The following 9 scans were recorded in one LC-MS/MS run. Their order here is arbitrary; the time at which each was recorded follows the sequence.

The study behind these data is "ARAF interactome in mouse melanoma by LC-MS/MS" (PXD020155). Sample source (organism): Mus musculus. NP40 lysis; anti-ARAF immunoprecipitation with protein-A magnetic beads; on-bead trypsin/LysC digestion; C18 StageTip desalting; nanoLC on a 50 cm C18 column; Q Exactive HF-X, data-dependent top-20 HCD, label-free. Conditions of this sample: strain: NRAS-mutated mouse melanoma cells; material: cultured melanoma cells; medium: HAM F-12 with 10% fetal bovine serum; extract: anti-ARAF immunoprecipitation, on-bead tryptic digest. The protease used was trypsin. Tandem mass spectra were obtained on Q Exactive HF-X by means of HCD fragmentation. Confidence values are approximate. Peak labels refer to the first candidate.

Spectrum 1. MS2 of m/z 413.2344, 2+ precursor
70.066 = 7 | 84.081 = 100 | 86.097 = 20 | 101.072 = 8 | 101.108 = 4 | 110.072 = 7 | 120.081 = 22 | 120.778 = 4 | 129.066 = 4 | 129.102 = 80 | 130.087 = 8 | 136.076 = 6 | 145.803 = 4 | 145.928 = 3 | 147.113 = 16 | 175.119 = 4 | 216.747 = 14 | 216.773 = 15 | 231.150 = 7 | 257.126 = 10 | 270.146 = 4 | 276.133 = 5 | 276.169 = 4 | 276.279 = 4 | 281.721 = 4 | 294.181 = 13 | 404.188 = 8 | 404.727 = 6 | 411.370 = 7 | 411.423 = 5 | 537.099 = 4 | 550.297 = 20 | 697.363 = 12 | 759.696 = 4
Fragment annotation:
y(1): 147.11
y(2): 294.18
y(5): 550.30
y(6): 697.36
b(2): 276.17
y(1)-18: 129.10
y(1)-17: 130.09
a(1): 101.11
parent-17^2: 404.73
int. GAQ: 257.13
int. FGA: 276.13
K-17 immonium: 84.08
Q immonium: 101.07
F immonium: 120.08
Possible identities: {"KFGAQFK": "95%"}
Elution time: 24.0 minutes

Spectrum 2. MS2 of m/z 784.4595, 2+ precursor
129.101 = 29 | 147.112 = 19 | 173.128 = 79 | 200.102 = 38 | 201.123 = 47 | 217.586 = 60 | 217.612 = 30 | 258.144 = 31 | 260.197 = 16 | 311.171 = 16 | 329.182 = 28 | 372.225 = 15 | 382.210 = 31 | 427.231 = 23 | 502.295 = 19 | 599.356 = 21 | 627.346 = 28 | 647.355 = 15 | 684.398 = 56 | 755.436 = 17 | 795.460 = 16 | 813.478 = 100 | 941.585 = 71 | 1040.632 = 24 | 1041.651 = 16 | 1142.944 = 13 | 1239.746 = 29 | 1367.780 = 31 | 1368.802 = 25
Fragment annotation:
y(1): 147.11
y(2): 260.20
y(4): 502.30
y(7): 813.48
y(8): 941.59
y(9): 1040.63
y(11): 1239.75
y(13): 1367.78
y(13)^2: 684.40
b(2): 201.12
b(3): 258.14
b(4): 329.18
b(7): 627.35
b(8): 755.44
y(1)-18: 129.10
y(7)-18: 795.46
b(4)-18: 311.17
b(5)-18: 382.21
a(2): 173.13
int. AQ: 200.10
Possible identities: {"TVGAAQVKPTLNQLK": "99%"}
Elution time: 40.9 minutes

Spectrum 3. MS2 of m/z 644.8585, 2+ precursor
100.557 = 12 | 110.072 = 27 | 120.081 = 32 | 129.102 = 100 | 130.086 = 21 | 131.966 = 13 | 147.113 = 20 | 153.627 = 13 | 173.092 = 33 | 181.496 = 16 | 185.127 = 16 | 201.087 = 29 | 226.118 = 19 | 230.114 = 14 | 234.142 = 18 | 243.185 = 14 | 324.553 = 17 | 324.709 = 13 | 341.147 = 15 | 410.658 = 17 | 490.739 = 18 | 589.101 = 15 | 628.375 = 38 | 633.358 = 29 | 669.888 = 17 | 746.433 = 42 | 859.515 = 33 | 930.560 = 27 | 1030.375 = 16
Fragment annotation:
y(1): 147.11
y(2): 234.14
y(6): 633.36
y(7): 746.43
y(8): 859.52
y(9): 930.56
b(2): 201.09
y(1)-18: 129.10
y(1)-17: 130.09
b(4)-18: 341.15
a(2): 173.09
int. SAA: 230.11
Possible identities: {"AESAALIEAAKSK": "99%"}
Elution time: 32.7 minutes

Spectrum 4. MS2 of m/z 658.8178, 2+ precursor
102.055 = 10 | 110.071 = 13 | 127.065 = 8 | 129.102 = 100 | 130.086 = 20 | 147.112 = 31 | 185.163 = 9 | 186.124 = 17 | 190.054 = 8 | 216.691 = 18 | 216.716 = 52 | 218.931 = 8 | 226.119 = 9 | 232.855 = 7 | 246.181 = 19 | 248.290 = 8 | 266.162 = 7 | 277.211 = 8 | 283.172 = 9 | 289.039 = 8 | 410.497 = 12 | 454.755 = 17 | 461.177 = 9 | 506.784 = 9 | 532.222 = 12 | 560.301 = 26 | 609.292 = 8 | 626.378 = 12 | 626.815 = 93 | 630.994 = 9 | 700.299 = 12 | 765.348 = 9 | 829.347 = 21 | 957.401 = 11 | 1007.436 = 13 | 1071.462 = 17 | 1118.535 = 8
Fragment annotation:
y(1): 147.11
y(2): 246.18
y(9)^2: 506.78
b(1): 190.05
b(3): 461.18
b(4): 532.22
b(6): 700.30
b(7): 829.35
b(8): 957.40
b(9): 1071.46
y(1)-18: 129.10
y(1)-17: 130.09
b(7)-64: 765.35
parent-64^2: 626.82
E immonium: 102.06
Possible identities: {"(+42.01)-M(+15.99)DRAPAEQNVK": "99%"}
Elution time: 24.8 minutes

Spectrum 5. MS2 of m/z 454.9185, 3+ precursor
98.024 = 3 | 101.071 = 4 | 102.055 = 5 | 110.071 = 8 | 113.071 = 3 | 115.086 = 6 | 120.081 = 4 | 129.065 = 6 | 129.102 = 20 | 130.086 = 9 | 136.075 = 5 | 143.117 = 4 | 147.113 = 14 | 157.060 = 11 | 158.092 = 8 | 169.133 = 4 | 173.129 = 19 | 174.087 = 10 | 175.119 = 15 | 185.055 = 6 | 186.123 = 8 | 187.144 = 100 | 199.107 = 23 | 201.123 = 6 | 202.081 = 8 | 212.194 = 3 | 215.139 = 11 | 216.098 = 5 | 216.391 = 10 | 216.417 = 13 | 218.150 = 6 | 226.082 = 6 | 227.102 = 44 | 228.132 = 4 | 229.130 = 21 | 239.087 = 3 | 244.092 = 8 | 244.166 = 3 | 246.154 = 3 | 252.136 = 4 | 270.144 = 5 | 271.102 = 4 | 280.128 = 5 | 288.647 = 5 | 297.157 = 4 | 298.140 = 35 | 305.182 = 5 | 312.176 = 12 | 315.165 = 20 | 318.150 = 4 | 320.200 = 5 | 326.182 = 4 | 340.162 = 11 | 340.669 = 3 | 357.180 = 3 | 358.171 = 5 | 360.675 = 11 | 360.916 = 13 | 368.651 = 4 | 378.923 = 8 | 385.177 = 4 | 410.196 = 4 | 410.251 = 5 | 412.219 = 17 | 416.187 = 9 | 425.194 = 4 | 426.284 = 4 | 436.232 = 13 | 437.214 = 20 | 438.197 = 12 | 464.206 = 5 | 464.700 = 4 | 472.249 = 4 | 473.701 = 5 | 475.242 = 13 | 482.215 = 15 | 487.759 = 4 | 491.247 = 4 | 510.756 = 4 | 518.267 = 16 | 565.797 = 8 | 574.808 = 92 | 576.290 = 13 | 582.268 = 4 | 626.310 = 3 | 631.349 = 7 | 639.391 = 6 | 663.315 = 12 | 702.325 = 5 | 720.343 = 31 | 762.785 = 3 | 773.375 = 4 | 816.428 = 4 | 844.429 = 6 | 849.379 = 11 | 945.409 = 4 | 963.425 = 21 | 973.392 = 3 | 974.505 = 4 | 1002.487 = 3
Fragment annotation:
y(1): 147.11
y(2): 218.15
y(3): 305.18
y(5): 491.25
y(9)^2: 518.27
y(10)^2: 574.81
y(11)^2: 631.35
b(2): 215.14
y(1)-18: 129.10
y(1)-17: 130.09
y(2)-17: 201.12
y(10)-18^2: 565.80
a(2): 187.14
int. KEG-18: 297.16
int. KEG: 315.17
E immonium: 102.06
Possible identities: {"TILMRKEGESAK": "99%"}
Looks chimeric with: NSSINEGSTYHR, 3+, precursor 455.54. Ions: y(1) 175.12, b(2) 202.08, y(2) 312.18, y(3) 475.24, y(4) 576.29, y(6) 720.34, y(7) 849.38, y(8) 963.43
Elution time: 20.8 minutes

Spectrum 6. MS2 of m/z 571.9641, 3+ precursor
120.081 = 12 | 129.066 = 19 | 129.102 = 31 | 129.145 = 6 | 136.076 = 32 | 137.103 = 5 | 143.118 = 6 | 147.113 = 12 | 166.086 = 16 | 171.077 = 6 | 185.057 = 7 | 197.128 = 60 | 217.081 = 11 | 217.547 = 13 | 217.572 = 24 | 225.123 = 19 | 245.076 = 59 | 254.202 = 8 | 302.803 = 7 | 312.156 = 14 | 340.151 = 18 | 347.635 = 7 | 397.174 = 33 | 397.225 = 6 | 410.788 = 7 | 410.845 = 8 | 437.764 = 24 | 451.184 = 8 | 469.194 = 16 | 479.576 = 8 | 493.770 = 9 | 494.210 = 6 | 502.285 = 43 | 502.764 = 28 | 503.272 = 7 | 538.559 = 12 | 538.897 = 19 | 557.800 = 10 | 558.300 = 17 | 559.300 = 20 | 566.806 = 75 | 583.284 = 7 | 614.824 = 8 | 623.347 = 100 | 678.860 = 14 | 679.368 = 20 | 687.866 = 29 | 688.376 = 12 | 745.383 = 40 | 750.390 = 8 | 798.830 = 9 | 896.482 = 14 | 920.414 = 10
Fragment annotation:
y(1): 147.11
y(7)^2: 437.76
y(8)^2: 502.29
y(9)^2: 566.81
y(10)^2: 623.35
y(11)^2: 687.87
y(12)^2: 745.38
b(2): 225.12
b(3): 340.15
b(4): 469.19
y(1)-18: 129.10
y(8)-17^2: 493.77
y(9)-18^2: 557.80
y(9)-17^2: 558.30
y(11)-18^2: 678.86
b(4)-18: 451.18
a(2): 197.13
a(3): 312.16
int. DE-28: 217.08
int. DE: 245.08
Possible identities: {"(-17.03)-QIDELEETNRSLRK": "99%"}
Elution time: 49.3 minutes

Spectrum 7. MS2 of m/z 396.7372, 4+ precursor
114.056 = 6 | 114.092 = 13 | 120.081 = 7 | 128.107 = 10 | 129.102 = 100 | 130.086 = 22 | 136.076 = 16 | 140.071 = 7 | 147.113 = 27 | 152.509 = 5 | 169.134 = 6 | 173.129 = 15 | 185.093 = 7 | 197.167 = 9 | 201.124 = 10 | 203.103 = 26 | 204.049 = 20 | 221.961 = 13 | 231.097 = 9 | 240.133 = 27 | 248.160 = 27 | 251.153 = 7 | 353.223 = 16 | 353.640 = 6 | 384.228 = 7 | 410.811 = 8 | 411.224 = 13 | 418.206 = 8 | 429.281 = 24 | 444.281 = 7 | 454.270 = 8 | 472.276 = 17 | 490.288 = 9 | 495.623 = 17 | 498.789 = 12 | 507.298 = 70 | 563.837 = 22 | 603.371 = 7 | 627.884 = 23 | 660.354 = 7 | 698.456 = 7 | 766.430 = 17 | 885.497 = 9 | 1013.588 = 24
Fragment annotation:
y(1): 147.11
y(2): 248.16
y(3): 411.22
y(8): 1013.59
y(8)^2: 507.30
y(9)^2: 563.84
y(10)^2: 627.88
y(12)^3: 495.62
b(2): 201.12
y(1)-18: 129.10
y(1)-17: 130.09
y(8)-17^2: 498.79
a(2): 173.13
int. TE-28: 203.10
int. TE: 231.10
int. TEKI: 472.28
int. PVRH: 490.29
int. PVRHL: 603.37
int. PVRHLY: 766.43
Y immonium: 136.08
Possible identities: {"VTEKIPVRHLYTK": "99%"}
Elution time: 27.6 minutes

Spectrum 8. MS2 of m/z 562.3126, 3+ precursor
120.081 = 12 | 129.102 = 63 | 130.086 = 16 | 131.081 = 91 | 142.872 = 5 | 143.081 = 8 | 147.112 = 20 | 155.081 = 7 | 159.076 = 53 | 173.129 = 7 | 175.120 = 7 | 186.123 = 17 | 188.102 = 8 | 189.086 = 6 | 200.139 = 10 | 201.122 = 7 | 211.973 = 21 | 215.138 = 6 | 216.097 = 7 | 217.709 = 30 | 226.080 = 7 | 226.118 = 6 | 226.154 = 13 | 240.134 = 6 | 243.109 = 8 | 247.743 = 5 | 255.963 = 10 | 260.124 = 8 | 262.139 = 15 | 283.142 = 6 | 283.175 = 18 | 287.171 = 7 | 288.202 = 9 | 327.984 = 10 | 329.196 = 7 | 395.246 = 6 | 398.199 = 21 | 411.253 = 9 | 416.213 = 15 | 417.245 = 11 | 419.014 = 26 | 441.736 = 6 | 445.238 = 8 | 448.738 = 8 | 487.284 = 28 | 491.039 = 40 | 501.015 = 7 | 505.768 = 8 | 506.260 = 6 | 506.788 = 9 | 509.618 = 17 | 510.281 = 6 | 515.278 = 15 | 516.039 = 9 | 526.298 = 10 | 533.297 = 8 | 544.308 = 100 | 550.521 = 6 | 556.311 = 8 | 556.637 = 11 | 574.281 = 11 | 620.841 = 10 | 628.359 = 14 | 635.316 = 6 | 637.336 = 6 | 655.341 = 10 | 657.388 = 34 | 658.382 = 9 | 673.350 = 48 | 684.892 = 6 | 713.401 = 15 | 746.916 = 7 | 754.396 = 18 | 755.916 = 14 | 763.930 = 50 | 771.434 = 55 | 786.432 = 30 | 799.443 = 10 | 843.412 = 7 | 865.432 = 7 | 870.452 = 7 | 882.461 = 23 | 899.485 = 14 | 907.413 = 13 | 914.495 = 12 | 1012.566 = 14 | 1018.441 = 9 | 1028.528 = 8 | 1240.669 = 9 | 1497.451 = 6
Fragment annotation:
y(1): 147.11
y(2): 262.14
y(4): 487.28
y(5): 544.31
y(6): 657.39
y(6)^2: 329.20
y(7): 771.43
y(8): 899.49
y(9): 1012.57
y(9)^2: 506.79
y(11): 1240.67
y(11)^2: 620.84
y(12)^2: 684.89
y(13)^2: 713.40
y(14)^2: 763.93
y(14)^3: 509.62
y(15)^2: 799.44
y(15)^3: 533.30
b(2): 159.08
b(3): 260.12
b(5): 445.24
b(6): 574.28
b(7): 673.35
b(8): 786.43
b(9): 914.50
b(10): 1028.53
y(1)-18: 129.10
y(1)-17: 130.09
y(5)-18: 526.30
y(7)-17: 754.40
y(8)-17: 882.46
y(8)-17^2: 441.74
b(7)-18: 655.34
b(9)-18^2: 448.74
b(10)-18^2: 505.77
b(10)-17^2: 506.26
a(2): 131.08
a(5): 417.25
parent-18^3: 556.31
parent-17^3: 556.64
int. GP: 155.08
int. GK: 186.12
int. PK: 226.15
int. QN: 243.11
int. GPK: 283.18
int. TGK: 287.17
int. GPKD: 398.20
int. TGKE: 416.21
Possible identities: {"SATGKEVLQNLGPKDK": "99%"}
Elution time: 32.1 minutes

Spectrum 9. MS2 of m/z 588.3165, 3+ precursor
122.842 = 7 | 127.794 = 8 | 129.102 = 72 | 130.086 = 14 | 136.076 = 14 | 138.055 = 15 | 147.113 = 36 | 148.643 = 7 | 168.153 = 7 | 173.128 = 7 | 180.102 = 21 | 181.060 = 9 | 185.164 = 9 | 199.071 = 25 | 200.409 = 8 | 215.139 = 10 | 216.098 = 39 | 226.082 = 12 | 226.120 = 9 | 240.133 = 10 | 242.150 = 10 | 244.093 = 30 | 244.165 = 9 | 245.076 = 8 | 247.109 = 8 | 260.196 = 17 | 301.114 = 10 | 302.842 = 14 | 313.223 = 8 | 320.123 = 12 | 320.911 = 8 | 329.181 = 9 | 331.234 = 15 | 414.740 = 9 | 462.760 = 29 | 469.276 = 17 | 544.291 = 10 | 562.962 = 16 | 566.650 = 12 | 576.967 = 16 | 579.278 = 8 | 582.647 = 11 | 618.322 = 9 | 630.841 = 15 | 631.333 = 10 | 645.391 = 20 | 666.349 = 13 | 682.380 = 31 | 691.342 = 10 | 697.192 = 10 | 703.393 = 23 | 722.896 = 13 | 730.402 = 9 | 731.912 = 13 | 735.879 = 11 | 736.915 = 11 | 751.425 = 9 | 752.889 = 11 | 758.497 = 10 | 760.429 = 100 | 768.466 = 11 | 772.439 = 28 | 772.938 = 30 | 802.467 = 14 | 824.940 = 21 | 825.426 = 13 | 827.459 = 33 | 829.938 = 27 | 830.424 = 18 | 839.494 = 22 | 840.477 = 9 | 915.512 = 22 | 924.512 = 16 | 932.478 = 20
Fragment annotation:
y(1): 147.11
y(2): 260.20
y(3): 331.23
y(6): 703.39
y(7): 802.47
y(11)^2: 682.38
y(12)^2: 731.91
y(13)^2: 760.43
y(14)^2: 824.94
b(2): 244.09
b(3): 301.11
y(1)-18: 129.10
y(1)-17: 130.09
y(3)-18: 313.22
y(13)-18^2: 751.43
b(2)-18: 226.08
b(10)-18^2: 579.28
a(2): 216.10
parent-17^3: 582.65
int. EKA: 329.18
Y immonium: 136.08
Possible identities: {"NEGVYRELVDEKALK": "99%"}
Elution time: 44.8 minutes